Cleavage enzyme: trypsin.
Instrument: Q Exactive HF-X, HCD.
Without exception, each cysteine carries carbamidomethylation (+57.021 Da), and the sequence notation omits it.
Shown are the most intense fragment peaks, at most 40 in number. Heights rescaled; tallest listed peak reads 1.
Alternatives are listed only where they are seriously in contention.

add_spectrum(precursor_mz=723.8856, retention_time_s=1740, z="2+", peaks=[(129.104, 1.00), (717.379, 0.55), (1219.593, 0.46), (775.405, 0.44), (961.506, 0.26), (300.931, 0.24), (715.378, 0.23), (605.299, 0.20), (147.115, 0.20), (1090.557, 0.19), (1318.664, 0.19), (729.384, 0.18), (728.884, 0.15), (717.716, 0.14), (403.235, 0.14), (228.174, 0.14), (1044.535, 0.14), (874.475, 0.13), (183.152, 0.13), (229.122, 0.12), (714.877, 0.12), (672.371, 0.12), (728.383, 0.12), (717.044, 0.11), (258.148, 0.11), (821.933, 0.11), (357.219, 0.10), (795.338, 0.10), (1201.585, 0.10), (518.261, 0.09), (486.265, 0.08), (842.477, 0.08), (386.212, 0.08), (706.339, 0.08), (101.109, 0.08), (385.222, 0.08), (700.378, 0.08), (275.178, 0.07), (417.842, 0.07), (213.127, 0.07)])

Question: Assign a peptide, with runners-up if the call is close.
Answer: KVEESVGLSDQQK
Chance of being right: 0.99
Also possible: -

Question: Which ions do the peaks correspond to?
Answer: 101.109 = a1; 129.104 = y1-H2O; 147.115 = y1; 228.174 = b2; 229.122 = int(VE); 258.148 = y2-NH3; 275.178 = y2; 357.219 = b3; 385.222 = y3-H2O; 386.212 = y3-NH3; 403.235 = y3; 486.265 = b4; 518.261 = y4; 605.299 = y5; 672.371 = b6; 700.378 = y6-H2O; 714.877 = parent-H2O 2+; 715.378 = parent-NH3 2+; 729.384 = b7; 775.405 = y7; 842.477 = b8; 874.475 = y8; 961.506 = y9; 1044.535 = b10; 1090.557 = y10; 1201.585 = y11-H2O; 1219.593 = y11; 1318.664 = y12

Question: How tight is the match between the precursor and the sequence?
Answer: The theoretical m/z is 723.8754, which gives an error of +14.1 ppm.

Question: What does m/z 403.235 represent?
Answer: The ion observed at m/z 403.235 is y3. It represents the last 3 residues (QQK), charge 1+.